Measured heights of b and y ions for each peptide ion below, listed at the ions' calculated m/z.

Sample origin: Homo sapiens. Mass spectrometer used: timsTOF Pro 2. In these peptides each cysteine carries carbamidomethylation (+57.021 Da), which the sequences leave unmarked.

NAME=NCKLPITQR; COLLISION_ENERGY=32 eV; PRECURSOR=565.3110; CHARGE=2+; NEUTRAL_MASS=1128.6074
mass/charge,Relative intensity,assignment
275.0808,22,b2
403.1758,22,b3
404.2252,14,y3
516.2599,24,b4
517.3093,30,y4
613.3126,16,b5
614.3621,100,y5
726.3967,3,b6
727.4461,59,y6
855.5411,17,y7

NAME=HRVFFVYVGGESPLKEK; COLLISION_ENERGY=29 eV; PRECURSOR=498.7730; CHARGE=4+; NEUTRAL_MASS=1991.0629
mass/charge,Relative intensity,assignment
294.1673,29,b2
307.6972,94,y5++
393.2357,13,b3
393.7241,31,b6++
404.2504,38,y3
472.7560,14,y9++
475.2558,43,b7++
517.3344,34,y4
540.3041,30,b4
614.3872,29,y5
687.3726,38,b5
786.4410,100,b6
944.5048,69,y9
949.5043,16,b7

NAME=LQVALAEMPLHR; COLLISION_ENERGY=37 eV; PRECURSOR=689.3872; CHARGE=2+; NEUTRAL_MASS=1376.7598
mass/charge,Relative intensity,assignment
242.1499,94,b2
341.2183,100,b3
412.2554,44,b4
425.2619,31,y3
522.3147,77,y4
653.3552,59,y5
725.4192,14,b7
782.3978,12,y6
853.4349,63,y7
966.5189,30,y8
1037.5560,32,y9
1136.6245,51,y10

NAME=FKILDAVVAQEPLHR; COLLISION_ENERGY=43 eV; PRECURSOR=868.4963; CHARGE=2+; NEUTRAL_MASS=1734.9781
mass/charge,Relative intensity,assignment
276.1707,34,b2
389.2547,71,b3
502.3388,37,b4
522.3147,39,y4
617.3657,87,b5
651.3573,100,y5
688.4028,14,b6
779.4159,65,y6
787.4713,84,b7
850.4530,49,y7
886.5397,35,b8
949.5214,70,y8
957.5768,54,b9
1048.5898,62,y9
1085.6354,13,b10
1119.6270,86,y10
1214.6780,14,b11
1234.6538,25,y11
1347.7379,25,y12
1424.8148,39,b13
1460.8220,30,y13

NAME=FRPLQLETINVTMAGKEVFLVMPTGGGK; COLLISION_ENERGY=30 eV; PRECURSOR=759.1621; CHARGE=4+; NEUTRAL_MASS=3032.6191
mass/charge,Relative intensity,assignment
419.2249,14,y5
442.7531,100,b7++
516.2776,31,y6
606.8404,43,b10++
647.3181,30,y7
656.3746,58,b11++
746.3865,84,y8
755.4563,26,b6
968.5052,31,y19++
1014.5510,31,b18++
1088.0852,32,b19++
1098.6306,48,b9
1144.6272,28,b20++
1212.6736,16,b10

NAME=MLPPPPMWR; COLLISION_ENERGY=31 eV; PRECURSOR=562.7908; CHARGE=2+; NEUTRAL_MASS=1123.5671
mass/charge,Relative intensity,assignment
245.1318,48,b2
589.2915,63,y4
633.3429,38,b6
686.3443,100,y5
783.3970,59,y6
880.4498,13,y7
993.5339,44,y8

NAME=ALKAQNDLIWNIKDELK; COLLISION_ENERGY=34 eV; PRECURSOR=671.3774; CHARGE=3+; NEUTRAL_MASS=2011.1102
mass/charge,Relative intensity,assignment
260.1969,46,y2
316.6843,49,y5++
389.2395,61,y3
484.2822,49,b9++
504.2664,65,y4
512.3191,63,b5
632.3614,37,y5
741.3890,30,b7
745.4454,100,y6
859.4883,54,y7
876.9676,13,b15++
967.5571,30,b9
971.0438,33,y16++
1045.5676,13,y8
1158.6517,45,y9

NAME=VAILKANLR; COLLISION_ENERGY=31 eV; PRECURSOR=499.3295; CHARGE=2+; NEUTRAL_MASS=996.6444
mass/charge,Relative intensity,assignment
284.1969,8,b3
288.2030,5,y2
397.2809,12,b4
402.2459,15,y3
473.2831,38,y4
601.3780,100,y5
714.4621,62,y6
827.5461,26,y7
898.5833,5,y8

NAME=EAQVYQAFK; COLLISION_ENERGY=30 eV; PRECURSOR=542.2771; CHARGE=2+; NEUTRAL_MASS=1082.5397
mass/charge,Relative intensity,assignment
294.1812,98,y2
365.2183,91,y3
493.2769,97,y4
656.3402,100,y5
755.4086,71,y6
883.4672,17,y7

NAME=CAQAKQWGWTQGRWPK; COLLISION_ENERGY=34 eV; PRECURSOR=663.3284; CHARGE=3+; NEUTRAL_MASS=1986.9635
mass/charge,Relative intensity,assignment
431.1707,45,b4
465.7162,71,b8++
558.2909,100,y9++
559.2657,20,b5
643.3674,45,y5
651.3306,84,y10++
715.3598,43,y11++
771.4260,43,y6
779.4073,84,y12++
878.9551,75,y14++
914.4737,100,y15++
1058.5530,43,y8
1115.5745,61,y9

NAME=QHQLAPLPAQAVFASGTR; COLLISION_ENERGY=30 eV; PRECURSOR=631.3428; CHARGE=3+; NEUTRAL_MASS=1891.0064
mass/charge,Relative intensity,assignment
333.1881,45,y3
491.2572,100,y5
507.2674,68,b4
552.7935,68,y11++
578.3045,54,b5
578.3171,25,b11++
627.8513,11,b12++
638.3256,51,y6
657.8619,67,y13++
675.3573,55,b6
737.3940,60,y7
788.4413,12,b7
808.4312,42,y8
936.4897,26,y9
1155.6270,12,b11

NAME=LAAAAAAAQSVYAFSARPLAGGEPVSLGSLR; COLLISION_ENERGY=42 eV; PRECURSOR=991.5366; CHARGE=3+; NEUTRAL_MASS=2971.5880
mass/charge,Relative intensity,assignment
256.1656,97,b3
327.2027,73,b4
398.2398,56,b5
469.2769,77,b6
540.3140,28,b7
611.3511,37,b8
632.3726,77,y6
739.4097,59,b9
754.9308,17,y15++
790.4493,77,y16++
826.4418,55,b10
828.4938,94,y8
833.9654,14,y17++
907.4996,82,y18++
943.0181,65,y19++
1024.5498,38,y20++
1074.0840,68,y21++
1117.6000,28,y22++
1181.6293,28,y23++
1217.1478,96,y24++
1252.6664,32,y25++
1288.1849,100,y26++
1323.7035,30,y27++
1352.7533,82,y14
1359.2222,70,y28++
1394.7407,61,y29++

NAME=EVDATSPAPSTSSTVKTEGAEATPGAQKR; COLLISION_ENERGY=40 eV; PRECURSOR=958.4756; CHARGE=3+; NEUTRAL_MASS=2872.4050
mass/charge,Relative intensity,assignment
344.1452,37,b3
415.1823,65,b4
516.2300,38,b5
603.2620,29,b6
607.8098,89,y12++
656.3839,50,y6
722.3812,51,y14++
771.3519,51,b8
865.9552,12,y17++
957.5112,33,y9
958.9578,31,b20++
959.9951,31,y19++
1052.0375,52,y21++
1087.5560,29,y22++
1136.0824,100,y23++
1179.5984,73,y24++
1230.1223,12,y25++
1315.6600,12,y13
1323.1543,42,y27++
1542.8235,12,y15